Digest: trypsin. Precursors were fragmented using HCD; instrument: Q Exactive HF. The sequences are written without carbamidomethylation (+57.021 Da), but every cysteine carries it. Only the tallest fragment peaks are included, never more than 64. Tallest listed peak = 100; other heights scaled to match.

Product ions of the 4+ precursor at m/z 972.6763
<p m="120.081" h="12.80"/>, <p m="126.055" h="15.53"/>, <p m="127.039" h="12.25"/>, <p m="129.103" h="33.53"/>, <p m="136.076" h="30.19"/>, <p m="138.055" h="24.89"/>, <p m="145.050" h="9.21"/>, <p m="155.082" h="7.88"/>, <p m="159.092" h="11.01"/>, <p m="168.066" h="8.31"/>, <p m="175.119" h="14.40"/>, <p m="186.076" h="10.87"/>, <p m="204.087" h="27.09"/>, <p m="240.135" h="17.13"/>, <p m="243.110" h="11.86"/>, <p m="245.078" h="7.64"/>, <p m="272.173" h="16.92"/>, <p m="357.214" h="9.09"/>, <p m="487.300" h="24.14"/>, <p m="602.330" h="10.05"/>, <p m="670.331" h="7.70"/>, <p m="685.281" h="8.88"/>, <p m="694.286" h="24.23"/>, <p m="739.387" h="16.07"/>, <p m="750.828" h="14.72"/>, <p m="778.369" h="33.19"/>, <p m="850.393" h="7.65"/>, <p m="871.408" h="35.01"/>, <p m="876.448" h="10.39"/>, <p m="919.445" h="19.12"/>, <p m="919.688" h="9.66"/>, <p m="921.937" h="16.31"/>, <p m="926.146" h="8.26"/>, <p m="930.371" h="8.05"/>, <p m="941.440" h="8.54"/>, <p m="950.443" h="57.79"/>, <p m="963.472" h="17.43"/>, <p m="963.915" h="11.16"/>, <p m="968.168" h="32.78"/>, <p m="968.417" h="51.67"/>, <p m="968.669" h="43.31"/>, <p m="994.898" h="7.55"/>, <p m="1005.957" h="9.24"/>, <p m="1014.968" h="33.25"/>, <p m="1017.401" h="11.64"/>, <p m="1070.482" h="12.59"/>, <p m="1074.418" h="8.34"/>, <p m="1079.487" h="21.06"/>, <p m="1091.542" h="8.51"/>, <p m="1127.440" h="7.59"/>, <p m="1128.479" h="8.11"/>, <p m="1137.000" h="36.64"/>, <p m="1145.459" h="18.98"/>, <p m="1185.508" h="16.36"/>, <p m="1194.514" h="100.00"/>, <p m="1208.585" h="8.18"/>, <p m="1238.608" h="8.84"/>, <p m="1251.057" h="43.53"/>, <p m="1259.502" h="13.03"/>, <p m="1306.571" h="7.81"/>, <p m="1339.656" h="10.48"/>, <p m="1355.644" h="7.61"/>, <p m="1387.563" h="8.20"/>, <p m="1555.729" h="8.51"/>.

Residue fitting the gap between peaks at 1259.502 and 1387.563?
The gap equals 128.061 and corresponds to glutamine (Q), which has a residue mass of 128.059.

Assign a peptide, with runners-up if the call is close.
EKVEDEDGDGANQLDDEEGTWSETFQSHHDSKPR 0.99

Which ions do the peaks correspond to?
y20²⁺ (1194.51), y16²⁺ (950.44), precursor-NH3⁴⁺ (968.42), y21²⁺ (1251.06), precursor-NH3⁴⁺ M+1 (968.67), y19²⁺ (1137.00), y14²⁺ (871.41), y17²⁺ (1014.97), y13²⁺ (778.37), precursor-H2O⁴⁺ (968.17), b13²⁺ (694.29), y4 (487.30), y18²⁺ (1079.49), b11 (1145.46), y8 (963.47), b2-H2O (240.14), y2 (272.17), y20-H2O²⁺ (1185.51), y15²⁺ (921.94), y6 (739.39), b14²⁺ (750.83), y1 (175.12), b12 (1259.50), imm F (120.08), y18-H2O²⁺ (1070.48), int(NQ) (243.11), b9 (1017.40), imm W (159.09), y11 (1339.66), y7 (876.45), y5 (602.33), y17-H2O²⁺ (1005.96), b3 (357.21), b13-H2O²⁺ (685.28), y10 (1238.61), y16-H2O²⁺ (941.44), y9 (1091.54), y13 (1555.73), b10 (1074.42), b13 (1387.56), y19-NH3²⁺ (1128.48), b17²⁺ (930.37), y22-NH3²⁺ (1306.57), y11²⁺ (670.33), int(ED) (245.08), b18²⁺ (994.90)

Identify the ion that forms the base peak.
Ion y20²⁺ is the peak at m/z 1194.514: the last 20 residues (DDEEGTWSETFQSHHDSKPR), charge 2+.

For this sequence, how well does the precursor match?
The m/z should be 972.6679 in theory, so the error is +8.6 ppm.

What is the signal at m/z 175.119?
m/z 175.119 corresponds to y1, i.e. the last residue (R), charge 1+.